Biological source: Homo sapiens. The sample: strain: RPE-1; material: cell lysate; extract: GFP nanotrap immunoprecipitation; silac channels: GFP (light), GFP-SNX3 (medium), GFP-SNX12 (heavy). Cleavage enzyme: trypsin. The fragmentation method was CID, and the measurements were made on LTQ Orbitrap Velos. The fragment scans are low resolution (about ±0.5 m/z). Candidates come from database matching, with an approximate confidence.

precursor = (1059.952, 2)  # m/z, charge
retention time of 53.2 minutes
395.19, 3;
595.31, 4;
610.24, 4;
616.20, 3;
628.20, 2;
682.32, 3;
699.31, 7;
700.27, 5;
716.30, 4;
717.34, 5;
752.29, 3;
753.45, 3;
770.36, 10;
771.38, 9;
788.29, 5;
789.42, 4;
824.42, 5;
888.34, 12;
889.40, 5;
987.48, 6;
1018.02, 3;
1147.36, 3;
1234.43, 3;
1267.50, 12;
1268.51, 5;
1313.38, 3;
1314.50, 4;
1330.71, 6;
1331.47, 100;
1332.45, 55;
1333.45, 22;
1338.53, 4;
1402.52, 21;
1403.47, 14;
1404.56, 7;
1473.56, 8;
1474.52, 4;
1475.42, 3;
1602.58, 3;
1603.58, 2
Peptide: SQEATEAAPSC[+57.0215]VGDM[+15.9949]ADTPR[+10.0083], 90%
Mods: carbamidomethylation on C11, oxidation on M15 and a heavy SILAC label on R20 | Formula: C76[13C]6H133N21[15N]4O36S2 | Source protein: Septin-9 (SEPTIN9, Q9UHD8) | Organism: Homo sapiens | Residues the ladder does not order: S1-T5, G13-D14, M15-R20
Assigned peaks: 1331.47 -> y12; 1332.45 -> y12 M+1; 1402.52 -> y13; 888.34 -> y8; 770.36 -> b8-H2O; 1473.56 -> y14; 987.48 -> y9; 788.29 -> b8; 889.40 -> y8 M+1; 717.34 -> b7; 1474.52 -> y14 M+1; 716.30 -> y6; 1314.50 -> y12-NH3; 1234.43 -> y11; 1147.36 -> y10; 1602.58 -> y15; 628.20 -> b6-H2O